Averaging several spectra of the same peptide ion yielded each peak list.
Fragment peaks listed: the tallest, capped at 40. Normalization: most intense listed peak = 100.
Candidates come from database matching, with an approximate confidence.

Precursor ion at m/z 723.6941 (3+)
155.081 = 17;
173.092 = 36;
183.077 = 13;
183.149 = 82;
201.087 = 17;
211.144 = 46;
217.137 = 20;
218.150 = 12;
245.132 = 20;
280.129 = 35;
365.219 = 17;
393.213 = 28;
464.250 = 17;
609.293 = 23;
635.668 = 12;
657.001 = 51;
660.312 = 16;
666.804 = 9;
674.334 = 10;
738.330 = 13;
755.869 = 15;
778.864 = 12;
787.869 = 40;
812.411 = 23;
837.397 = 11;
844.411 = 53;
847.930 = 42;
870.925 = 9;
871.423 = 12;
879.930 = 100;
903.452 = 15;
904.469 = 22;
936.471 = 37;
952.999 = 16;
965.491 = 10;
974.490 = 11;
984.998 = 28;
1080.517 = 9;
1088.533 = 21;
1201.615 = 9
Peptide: EAPLAIELDHDKVMNM[+15.9949]QAK 0.55; else EAPLAIELDHDKVM[+15.9949]NMQAK 0.45
The fragments leave the site open.
Fragment ions (first sequence):
  218.150 y2
  738.330 y6
  837.397 y7
  965.491 y8
  1080.517 y9
  609.293 y10++
  666.804 y11++
  787.869 y13++
  844.411 y14++
  879.930 y15++
  936.471 y16++
  984.998 y17++
  657.001 y17+++
  201.087 b2
  674.334 y6-CH4SO
  755.869 y13-CH4SO++
  778.864 y13-H2O++
  812.411 y14-CH4SO++
  847.930 y15-CH4SO++
  870.925 y15-H2O++
  871.423 y15-NH3++
  904.469 y16-CH4SO++
  952.999 y17-CH4SO++
  183.077 b2-H2O
  280.129 b3-H2O
  393.213 b4-H2O
  464.250 b5-H2O
  173.092 a2
  183.149 int(PL-CO)
  211.144 int(PL)

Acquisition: Organism: Escherichia coli. Fragmentation was done with HCD.